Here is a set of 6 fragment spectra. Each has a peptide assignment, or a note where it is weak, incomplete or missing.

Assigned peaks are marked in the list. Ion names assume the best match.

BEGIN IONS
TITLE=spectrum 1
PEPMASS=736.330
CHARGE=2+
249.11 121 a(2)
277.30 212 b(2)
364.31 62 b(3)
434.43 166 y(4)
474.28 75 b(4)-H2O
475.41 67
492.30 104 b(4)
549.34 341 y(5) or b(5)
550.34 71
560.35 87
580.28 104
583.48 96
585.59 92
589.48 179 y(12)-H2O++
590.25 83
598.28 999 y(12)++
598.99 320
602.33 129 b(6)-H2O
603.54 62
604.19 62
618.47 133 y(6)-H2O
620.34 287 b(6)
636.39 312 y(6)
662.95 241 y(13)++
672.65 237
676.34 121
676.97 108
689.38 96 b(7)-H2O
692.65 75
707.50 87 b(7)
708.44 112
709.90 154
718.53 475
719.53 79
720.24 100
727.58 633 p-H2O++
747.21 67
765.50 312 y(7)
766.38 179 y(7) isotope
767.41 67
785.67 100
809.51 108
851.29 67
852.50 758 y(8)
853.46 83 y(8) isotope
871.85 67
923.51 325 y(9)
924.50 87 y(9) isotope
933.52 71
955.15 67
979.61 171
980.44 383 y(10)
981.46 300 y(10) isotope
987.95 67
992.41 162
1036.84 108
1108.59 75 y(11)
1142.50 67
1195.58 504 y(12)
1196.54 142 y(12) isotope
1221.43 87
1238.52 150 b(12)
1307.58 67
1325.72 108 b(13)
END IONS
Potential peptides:
  FESQGASESN[+0.9840]SLSK (confidence 95%)
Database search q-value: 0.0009
Measured neutral mass: 1470.645 Da

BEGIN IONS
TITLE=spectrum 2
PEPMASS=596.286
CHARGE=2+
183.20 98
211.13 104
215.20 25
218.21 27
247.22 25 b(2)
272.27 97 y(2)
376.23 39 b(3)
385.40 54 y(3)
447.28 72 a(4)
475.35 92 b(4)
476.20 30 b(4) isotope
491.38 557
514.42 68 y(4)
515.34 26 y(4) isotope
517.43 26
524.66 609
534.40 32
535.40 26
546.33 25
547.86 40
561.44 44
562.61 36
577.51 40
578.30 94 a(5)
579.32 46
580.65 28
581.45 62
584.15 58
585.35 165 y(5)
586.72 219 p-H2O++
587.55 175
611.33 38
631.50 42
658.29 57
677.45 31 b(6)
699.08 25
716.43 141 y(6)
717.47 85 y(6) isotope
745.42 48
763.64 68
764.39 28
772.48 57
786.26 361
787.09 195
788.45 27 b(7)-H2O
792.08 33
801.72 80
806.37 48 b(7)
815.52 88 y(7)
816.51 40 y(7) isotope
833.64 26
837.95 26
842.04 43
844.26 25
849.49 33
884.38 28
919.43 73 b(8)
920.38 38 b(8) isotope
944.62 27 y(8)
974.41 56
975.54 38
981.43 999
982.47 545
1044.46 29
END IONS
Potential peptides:
  MDEVMAEIPR via the M+1 peak (confidence 90%)
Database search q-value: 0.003
Measured neutral mass: 1190.557 Da (M+1 peak)

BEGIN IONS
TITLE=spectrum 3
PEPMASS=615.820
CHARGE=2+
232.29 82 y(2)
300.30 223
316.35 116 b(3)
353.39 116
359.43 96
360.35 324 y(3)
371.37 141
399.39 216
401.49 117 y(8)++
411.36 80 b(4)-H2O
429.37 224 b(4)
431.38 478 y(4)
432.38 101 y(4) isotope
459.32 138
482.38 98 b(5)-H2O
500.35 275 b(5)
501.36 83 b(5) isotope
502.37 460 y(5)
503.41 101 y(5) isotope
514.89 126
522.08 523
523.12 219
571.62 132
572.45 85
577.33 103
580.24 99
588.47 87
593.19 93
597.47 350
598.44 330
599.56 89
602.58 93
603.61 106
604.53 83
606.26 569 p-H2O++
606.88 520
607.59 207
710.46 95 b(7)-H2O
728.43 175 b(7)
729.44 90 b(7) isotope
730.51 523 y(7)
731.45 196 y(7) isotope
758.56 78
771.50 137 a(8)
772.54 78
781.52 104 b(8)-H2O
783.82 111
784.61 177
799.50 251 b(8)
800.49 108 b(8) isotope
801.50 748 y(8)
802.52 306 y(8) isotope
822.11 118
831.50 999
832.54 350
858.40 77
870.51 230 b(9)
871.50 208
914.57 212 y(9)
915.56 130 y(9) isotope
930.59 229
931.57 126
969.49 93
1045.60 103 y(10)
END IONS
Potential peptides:
  SPMLADLAAQGR via the M+1 peak (confidence 99%)
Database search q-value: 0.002
Measured neutral mass: 1229.625 Da (M+1 peak)

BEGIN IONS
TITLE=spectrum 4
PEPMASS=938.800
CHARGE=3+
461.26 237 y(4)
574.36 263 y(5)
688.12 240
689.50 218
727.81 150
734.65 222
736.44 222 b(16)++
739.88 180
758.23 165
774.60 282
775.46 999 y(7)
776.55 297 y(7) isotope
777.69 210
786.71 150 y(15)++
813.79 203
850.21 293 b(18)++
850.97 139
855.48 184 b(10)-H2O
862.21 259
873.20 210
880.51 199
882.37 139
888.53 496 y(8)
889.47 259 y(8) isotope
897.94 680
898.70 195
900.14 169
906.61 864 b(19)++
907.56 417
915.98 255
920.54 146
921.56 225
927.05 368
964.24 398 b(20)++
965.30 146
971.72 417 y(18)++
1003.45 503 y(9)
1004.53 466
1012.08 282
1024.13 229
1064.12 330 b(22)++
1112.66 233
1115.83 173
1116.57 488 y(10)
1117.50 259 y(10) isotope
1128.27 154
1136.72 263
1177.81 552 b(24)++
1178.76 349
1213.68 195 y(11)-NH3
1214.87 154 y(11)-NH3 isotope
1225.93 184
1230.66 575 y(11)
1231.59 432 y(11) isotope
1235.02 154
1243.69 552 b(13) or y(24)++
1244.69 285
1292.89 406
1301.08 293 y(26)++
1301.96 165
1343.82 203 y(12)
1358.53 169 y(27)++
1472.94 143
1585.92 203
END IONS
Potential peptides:
  VDGGGGTDTLKLEGGNLNLDLSNINN[+0.9840]GR (confidence 75%)
  VDGGGGTDTLKLEGGNLNLDLSNIN[+0.9840]NGR (confidence 20%)
These differ only in where the modification sits.
Measured neutral mass: 2813.378 Da

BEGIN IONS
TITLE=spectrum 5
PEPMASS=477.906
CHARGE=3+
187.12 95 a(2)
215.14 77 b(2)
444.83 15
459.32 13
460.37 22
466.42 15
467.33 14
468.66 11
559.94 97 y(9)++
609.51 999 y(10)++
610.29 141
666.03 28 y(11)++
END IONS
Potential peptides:
  TLVNAFLDDMHR (confidence 90%)
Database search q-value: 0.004
Measured neutral mass: 1430.696 Da

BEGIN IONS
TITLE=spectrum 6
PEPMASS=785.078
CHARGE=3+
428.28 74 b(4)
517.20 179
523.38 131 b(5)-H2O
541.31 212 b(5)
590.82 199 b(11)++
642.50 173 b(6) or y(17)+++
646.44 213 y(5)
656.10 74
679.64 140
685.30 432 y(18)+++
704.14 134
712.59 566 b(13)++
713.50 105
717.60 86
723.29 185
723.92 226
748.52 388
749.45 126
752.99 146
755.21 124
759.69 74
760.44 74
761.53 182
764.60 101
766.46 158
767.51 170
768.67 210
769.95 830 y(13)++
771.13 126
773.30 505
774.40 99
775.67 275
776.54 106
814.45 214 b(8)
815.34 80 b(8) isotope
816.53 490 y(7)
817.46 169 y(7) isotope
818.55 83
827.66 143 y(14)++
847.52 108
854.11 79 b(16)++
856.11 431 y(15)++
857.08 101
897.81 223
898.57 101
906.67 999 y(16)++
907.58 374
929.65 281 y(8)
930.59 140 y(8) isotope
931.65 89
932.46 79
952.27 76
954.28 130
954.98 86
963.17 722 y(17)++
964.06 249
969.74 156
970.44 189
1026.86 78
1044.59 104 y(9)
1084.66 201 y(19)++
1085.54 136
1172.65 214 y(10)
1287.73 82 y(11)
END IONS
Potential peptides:
  ALDKLTGDNHDQDIGIEITKR via the M+1 peak (confidence 99%)
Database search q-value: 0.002
Measured neutral mass: 2352.212 Da (M+1 peak)

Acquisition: Species in the dataset: Bathymodiolus thermophilus and Bathymodiolus azoricus. Sample details: material: gill tissue. Proteins were proteolysed with trypsin. Expect fragment mass errors of up to 0.5 m/z.